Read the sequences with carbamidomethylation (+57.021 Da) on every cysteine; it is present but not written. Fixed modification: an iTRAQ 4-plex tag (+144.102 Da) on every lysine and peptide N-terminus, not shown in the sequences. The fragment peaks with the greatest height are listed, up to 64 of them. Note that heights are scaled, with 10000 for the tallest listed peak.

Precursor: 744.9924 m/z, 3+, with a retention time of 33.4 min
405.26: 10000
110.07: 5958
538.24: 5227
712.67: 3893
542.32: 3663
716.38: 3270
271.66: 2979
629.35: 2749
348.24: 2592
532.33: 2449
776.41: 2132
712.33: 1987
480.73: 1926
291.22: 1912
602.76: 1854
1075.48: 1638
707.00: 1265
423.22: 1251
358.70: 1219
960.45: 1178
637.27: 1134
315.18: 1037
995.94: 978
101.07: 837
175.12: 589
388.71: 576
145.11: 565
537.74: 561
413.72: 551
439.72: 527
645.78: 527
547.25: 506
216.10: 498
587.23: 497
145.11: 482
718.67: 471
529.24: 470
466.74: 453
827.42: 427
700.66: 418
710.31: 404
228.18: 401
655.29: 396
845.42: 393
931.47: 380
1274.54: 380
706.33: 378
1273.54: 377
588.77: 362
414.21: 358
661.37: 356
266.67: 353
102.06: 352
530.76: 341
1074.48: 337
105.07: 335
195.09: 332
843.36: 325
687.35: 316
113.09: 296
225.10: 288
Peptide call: KDEDS[+79.9663]DDESQSSHGGK
Assignment confidence: firm
Modifications: phosphorylation on S5 | Bonds covered: 12 of 15 | From protein: E3 UFM1-protein ligase 1 (Ufl1, Q8CCJ3) | Species: Mus musculus | Neutral mass: 2231.955 Da | Residues whose order the peaks leave open: K1-D2, S9-Q10
Marked peaks:
y1 291.22
y2 348.24
y3 405.26
y4 542.32
y4 2+ 271.66
y5 629.35
y5 2+ 315.18
y6 716.38
y6 2+ 358.70
y8 931.47
y9 2+ 530.76
y11 2+ 645.78
b2 532.33
b2 2+ 266.67
b3 661.37
b4 776.41
b4 2+ 388.71
b7 2+ 587.23
y7-NH3 827.42
y7-H2O 2+ 413.72
y7-NH3 2+ 414.21
y11-NH3 1273.54
y11-NH3 2+ 637.27
b5-H3PO4 845.42
b5-H3PO4 2+ 423.22
b6-H3PO4 960.45
b6-H3PO4 2+ 480.73
b7-H3PO4 1075.48
b7-H3PO4 2+ 538.24
b8-H3PO4 2+ 602.76
b10-H3PO4 2+ 710.31
precursor-H3PO4 3+ 712.33
internal HG 195.09
internal SQ 216.10
internal SH 225.10
Q immonium 101.07
E immonium 102.06
H immonium 110.07
cleaved tag 145.11
precursor-H3PO4 3+ M+1 712.67
y11-NH3 M+1 1274.54

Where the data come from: Source organism: Mus musculus. Digestion protease: trypsin. Mass spectrometer: Q Exactive.